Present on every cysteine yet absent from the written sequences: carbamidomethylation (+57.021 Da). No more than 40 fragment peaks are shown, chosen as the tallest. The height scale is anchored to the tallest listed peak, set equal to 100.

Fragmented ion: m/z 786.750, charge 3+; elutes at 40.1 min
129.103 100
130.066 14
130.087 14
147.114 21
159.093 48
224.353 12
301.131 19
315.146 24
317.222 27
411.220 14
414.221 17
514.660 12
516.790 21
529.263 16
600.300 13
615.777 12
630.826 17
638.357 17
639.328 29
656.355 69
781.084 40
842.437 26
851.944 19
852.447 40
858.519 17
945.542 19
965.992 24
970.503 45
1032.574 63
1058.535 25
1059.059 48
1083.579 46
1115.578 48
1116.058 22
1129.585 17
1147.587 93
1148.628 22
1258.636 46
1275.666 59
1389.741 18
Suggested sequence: KNWNIWQIQDSSGKEQVGIK - 99%
Modified residues: none | Formula: C105H164N30O32 | Share of listed intensity explained: 78% | Backbone bonds with an ion: 12 of 19 | Source protein: Collagen alpha-1(IX) chain (COL9A1, P20849) | Protein positions: 126-145 | Order not fixed by the main ion series: W3-I5, G13-V17, G18-I19
Peak annotations: 129.103 [y1-H2O], 130.087 [y1-NH3], 147.114 [y1], 159.093 [immonium W], 301.131 [int NW], 315.146 [int WQ], 317.222 [y3], 411.220 [b3-H2O], 516.790 [y10++], 600.300 [int WNIW], 638.357 [b5-H2O], 639.328 [b5-NH3], 656.355 [b5], 781.084 [prec-NH3+++], 842.437 [b6], 851.944 [y15++], 858.519 [y8], 945.542 [y9], 970.503 [b7], 1032.574 [y10], 1058.535 [y18++], 1083.579 [b8], 1115.578 [y19++], 1129.585 [y11-H2O], 1147.587 [y11], 1258.636 [y12-NH3], 1275.666 [y12]

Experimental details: The material is from Homo sapiens. Digestion protease: trypsin. Fragmentation was done with HCD.